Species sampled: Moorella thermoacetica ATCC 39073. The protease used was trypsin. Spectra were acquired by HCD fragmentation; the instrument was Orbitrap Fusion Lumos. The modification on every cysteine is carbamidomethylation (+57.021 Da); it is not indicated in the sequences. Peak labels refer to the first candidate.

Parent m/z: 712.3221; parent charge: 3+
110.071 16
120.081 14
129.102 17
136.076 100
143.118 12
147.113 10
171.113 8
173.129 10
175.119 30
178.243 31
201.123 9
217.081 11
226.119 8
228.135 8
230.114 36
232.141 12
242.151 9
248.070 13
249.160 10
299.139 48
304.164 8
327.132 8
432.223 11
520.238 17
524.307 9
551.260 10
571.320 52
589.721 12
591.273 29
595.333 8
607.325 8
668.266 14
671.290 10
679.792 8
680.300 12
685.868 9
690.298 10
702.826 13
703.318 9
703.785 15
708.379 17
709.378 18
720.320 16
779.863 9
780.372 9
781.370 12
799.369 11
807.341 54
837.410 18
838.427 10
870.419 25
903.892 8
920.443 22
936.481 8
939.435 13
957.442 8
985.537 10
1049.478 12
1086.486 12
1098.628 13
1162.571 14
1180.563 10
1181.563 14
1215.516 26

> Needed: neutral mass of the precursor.
Take the m/z, subtract 1.00728, multiply what remains by 3, and you get 2133.944 Da.

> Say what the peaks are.
175.119 → y1 +R
304.164 → y2 +E
520.238 → y4 +SE
591.273 → y5 +A
720.320 → y6 +E
807.341 → y7 +S
920.443 → y8 +L
1049.478 → y9 +E
551.260 → b6
799.369 → b8 +TF
870.419 → b9 +A
957.442 → b10 +S
1086.486 → b11 +E
1215.516 → b12 +E
781.370 → b8-H2O
939.435 → b10-H2O
230.114 → internal GAT
110.071 → imm H
120.081 → imm F

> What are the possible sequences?
DGIHGATFASEELSEASEER (confident)